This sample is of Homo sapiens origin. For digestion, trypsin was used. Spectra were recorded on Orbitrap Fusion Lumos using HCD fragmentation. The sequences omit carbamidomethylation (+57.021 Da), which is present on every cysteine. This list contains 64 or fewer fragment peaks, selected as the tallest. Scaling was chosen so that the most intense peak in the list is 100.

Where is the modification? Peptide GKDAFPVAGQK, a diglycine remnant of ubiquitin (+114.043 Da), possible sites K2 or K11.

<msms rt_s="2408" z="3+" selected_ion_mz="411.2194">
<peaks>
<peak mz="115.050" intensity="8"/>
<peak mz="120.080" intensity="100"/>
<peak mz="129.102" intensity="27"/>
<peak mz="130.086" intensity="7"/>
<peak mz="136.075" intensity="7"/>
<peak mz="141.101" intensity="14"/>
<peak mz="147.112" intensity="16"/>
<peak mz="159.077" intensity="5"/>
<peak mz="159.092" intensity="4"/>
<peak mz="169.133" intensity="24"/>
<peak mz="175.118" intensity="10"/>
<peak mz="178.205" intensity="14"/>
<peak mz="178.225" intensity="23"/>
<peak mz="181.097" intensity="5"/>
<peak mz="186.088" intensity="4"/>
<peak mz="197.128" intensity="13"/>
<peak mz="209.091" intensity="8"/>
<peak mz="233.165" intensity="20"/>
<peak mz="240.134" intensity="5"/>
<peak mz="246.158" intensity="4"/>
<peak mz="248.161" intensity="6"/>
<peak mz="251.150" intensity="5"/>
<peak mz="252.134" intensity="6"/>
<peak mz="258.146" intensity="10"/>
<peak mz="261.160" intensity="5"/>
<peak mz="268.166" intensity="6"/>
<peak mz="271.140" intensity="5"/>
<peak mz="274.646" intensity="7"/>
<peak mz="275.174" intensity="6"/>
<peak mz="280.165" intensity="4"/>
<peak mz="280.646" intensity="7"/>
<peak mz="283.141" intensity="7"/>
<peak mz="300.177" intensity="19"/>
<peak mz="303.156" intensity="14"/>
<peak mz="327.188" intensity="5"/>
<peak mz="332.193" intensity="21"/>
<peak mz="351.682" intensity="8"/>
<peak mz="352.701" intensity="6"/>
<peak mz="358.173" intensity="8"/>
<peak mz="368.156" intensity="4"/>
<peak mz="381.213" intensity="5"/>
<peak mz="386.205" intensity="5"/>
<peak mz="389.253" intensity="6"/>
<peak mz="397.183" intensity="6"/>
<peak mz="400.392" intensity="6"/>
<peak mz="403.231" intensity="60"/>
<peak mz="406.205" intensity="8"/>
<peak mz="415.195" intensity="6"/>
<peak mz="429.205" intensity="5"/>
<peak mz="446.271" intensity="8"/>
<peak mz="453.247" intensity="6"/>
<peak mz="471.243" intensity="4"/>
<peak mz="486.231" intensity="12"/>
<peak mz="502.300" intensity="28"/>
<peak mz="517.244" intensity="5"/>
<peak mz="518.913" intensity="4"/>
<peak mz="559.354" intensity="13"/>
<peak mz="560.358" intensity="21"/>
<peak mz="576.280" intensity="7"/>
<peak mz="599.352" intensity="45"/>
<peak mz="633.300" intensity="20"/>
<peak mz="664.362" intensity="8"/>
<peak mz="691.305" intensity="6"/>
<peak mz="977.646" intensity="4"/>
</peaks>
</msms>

The modification resides on K2; written in full, GK(gg)DAFPVAGQK. The ion evidence from y4 at 403.231, y5 at 502.300 and y6 at 599.352 matches a modified K2 and not a modification on K11.

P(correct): 99%
Peak labels: {"Imm-F": 120.080, "y1-H2O": 129.102, "y1-NH3": 130.086, "y1": 147.112, "int. PV-CO": 169.133, "int. GQ": 186.088, "int. PV": 197.128, "y2-NH3": 258.146, "int. PVA": 268.166, "y2": 275.174, "b2-NH3": 283.141, "y6²⁺": 300.177, "y3": 332.193, "int. K(gg)D": 358.173, "y4-NH3": 386.205, "b3-H2O": 397.183, "y4": 403.231, "b7-H2O²⁺": 406.205, "b3": 415.195, "int. PVAGQ": 453.247, "b4": 486.231, "y5": 502.300, "int. K(gg)DAF": 576.280, "y6": 599.352, "b5": 633.300}